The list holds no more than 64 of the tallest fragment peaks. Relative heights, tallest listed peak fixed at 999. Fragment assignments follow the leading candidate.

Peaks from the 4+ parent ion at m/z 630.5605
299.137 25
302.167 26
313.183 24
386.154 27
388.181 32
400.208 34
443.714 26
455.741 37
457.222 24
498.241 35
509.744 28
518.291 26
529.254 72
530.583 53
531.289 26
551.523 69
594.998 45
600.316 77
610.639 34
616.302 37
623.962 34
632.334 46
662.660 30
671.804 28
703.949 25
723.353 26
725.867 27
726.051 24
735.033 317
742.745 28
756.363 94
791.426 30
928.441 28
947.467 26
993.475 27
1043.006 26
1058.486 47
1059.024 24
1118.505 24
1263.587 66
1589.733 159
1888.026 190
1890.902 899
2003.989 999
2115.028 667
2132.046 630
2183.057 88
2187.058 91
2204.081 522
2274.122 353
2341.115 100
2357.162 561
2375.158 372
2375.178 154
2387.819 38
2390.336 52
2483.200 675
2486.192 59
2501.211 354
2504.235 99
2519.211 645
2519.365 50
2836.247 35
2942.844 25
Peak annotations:
299.137,b4-H2O
388.181,b5
529.254,y9^2+
530.583,y13^3+
600.316,internal-K[+86.0368]TFH
616.302,y21^4+
723.353,b13-NH3^2+
735.033,y18^3+
756.363,y6
993.475,y16-H2O^2+
1589.733,y13
1890.902,y15
2003.989,y16
2115.028,y17-NH3
2132.046,y17
2274.122,y19
2357.162,y20-H2O
2375.158,y20
2519.211,precursor
Leading candidate: GSTAAQLSK[+86.0368]TFHFDSVEDIHSR
Match probability: 0.40
Observed mass: 2518.213 Da

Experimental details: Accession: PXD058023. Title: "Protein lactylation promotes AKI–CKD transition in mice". Sample origin: Mus musculus. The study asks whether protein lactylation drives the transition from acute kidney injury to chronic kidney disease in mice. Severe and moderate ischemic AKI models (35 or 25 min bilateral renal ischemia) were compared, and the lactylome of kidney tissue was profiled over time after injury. Experimental condition: material: kidney. The protease here was trypsin. Acquired on timsTOF Pro. Peaks come from MaxQuant's processed lists, in which most multiply charged fragments are given as 1+.